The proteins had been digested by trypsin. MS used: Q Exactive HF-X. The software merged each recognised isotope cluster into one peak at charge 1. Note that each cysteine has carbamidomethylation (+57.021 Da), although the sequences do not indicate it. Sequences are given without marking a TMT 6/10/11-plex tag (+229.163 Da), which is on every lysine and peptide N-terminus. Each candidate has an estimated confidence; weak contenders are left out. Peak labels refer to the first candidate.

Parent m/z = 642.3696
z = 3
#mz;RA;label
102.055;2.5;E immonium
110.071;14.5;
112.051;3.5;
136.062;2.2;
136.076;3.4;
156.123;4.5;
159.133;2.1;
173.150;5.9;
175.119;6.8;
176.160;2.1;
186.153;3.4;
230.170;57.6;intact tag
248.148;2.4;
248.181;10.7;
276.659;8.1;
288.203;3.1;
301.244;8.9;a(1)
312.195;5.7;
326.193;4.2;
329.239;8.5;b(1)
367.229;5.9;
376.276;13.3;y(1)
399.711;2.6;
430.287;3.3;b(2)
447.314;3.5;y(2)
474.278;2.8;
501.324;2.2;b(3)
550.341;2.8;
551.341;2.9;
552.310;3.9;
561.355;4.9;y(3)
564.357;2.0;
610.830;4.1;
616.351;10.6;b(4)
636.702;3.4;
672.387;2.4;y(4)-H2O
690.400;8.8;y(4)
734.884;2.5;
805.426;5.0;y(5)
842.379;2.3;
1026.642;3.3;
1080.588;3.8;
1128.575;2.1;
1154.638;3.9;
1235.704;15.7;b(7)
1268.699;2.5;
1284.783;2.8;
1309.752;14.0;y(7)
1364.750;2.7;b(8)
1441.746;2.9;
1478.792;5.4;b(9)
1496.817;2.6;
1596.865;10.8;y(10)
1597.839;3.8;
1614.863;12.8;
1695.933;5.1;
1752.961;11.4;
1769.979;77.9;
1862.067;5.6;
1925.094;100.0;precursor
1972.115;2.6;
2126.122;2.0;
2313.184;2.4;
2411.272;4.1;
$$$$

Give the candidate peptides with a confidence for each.
VTADKFDENAK
Estimated confidence: 0.99
Other candidates: none in contention

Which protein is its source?
Phosphoglycerate kinase 1 (PGK1, P00558), residues 287 to 297.

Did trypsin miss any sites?
1: after K5.

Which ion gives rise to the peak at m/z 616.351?
At m/z 616.351 the ion is b(4), which denotes the first 4 residues (VTAD), charge 1+.

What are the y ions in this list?
y1, y2, y3, y4, y5, y7 and y10.